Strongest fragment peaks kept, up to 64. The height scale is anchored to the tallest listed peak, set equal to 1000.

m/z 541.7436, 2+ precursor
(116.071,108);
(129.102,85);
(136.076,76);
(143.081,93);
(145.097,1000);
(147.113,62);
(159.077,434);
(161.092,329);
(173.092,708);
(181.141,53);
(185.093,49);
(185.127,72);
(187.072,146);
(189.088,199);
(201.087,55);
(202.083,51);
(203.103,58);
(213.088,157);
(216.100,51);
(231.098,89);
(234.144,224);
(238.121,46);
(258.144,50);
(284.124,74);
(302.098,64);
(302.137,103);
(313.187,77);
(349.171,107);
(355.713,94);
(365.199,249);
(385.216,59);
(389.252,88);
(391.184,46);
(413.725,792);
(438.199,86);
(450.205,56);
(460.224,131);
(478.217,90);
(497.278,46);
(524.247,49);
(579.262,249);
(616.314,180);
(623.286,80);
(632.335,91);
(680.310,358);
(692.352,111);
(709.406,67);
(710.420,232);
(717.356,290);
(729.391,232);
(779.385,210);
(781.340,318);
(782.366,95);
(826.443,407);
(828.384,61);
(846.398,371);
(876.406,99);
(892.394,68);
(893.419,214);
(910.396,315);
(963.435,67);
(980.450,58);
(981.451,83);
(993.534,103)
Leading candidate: TAETGYM[Oxidation]QR[Label:13C(6)15N(4)] [0.99]
Monoisotopic mass: 1081.4738 Da
Backbone bonds with an ion: 8 of 8
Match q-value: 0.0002
Species: Homo sapiens
Order not fixed by the main ion series: none
What each peak is:
y1 +R[Label:13C(6)15N(4)]	185.127
y2 +Q	313.187
y3 +M[Oxidation]	460.224
y4 +Y	623.286
y5 +G	680.310
y6 +T	781.340
y6++	391.184
y7 +E	910.396
y8 +A	981.451
b2 +TA	173.092
b3 +E	302.137
y5-CH4SO	616.314
y6-CH4SO	717.356
y7-CH4SO	846.398
y7-H2O	892.394
y8-H2O	963.435
b3-H2O	284.124
a2	145.097
imm Y	136.076

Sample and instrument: Species sampled: Homo sapiens. Sample details: strain: HAP1; material: cells; dose: 5 µM; time: 4 hours; extract: diGly (ubiquitin remnant) peptide enrichment. The protein sample was treated with trypsin for digestion. The instrument in this experiment was Q Exactive Plus; ions were fragmented by HCD.